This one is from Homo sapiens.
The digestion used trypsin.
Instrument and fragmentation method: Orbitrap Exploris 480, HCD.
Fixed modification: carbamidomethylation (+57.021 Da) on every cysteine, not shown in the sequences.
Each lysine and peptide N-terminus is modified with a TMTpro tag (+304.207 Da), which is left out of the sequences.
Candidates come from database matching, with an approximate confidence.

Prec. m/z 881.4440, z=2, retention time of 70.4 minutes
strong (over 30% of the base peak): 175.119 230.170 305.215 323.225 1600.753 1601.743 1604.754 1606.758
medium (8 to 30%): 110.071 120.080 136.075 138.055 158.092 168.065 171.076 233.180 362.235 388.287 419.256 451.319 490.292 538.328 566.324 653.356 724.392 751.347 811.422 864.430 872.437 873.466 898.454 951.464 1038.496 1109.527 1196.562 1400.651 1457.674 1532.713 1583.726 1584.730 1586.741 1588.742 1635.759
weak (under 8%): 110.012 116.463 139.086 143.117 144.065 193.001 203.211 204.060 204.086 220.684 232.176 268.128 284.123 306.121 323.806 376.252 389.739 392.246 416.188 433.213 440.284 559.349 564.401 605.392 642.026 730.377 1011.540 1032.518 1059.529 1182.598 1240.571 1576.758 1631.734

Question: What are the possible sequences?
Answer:
#1 GGFSASSLGGGFGGGSR	near certain

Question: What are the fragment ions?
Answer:
y1: 175.119
intact tag: 305.215
y12: 1038.496
parent-H2O²⁺: 872.437
immonium F: 120.080
y14: 1196.562
y16: 1400.651
b4: 653.356
b1: 362.235
b2: 419.256
a3: 538.328
b5: 724.392
y9: 751.347
b6: 811.422
y13: 1109.527
b7: 898.454
y1-NH3: 158.092
y11: 951.464
b3: 566.324
y10: 864.430
b11: 1182.598
y5: 433.213
b8: 1011.540
y5-NH3: 416.188

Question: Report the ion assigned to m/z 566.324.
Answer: The ion b3 accounts for m/z 566.324: the first 3 residues (GGF), charge 1+.

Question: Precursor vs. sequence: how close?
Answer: Theoretical m/z 881.4456; mass error -1.8 ppm.

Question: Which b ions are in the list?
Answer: b1, b2, b3, b4, b5, b6, b7, b8 and b11.

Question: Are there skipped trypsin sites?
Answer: Zero missed sites.